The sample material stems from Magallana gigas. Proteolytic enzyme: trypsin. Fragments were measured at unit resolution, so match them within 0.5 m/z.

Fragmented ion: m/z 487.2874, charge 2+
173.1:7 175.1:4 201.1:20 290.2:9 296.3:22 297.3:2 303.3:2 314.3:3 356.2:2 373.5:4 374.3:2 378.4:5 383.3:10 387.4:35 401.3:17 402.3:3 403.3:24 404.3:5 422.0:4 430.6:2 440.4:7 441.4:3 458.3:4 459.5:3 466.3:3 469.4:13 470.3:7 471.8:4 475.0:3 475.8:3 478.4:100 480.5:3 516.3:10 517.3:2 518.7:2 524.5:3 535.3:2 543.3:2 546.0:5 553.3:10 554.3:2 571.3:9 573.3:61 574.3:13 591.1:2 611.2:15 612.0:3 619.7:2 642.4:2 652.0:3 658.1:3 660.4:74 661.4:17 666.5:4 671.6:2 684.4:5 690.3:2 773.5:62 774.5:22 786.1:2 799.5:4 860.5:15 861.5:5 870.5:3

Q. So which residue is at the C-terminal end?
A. R, that is, arginine.

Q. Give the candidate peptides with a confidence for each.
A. LSLSGLLDR
Confidence: 99%

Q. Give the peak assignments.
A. y1 175.1, y2 290.2, y3 403.3, y4 516.3, y5 573.3, y6 660.4, y7 773.5, y7^2 387.4, y8 860.5, b2 201.1, b3 314.3, b4 401.3, b5 458.3, b6 571.3, b7 684.4, b8 799.5, y6-H2O 642.4, b3-H2O 296.3, b4-H2O 383.3, b6-H2O 553.3, b7-H2O 666.5, a2 173.1, precursor-H2O^2 478.4, b4+i 402.3, y3+i 404.3, y4+i 517.3, b6-H2O+i 554.3, y5+i 574.3, y6+i 661.4, y7+i 774.5, y8+i 861.5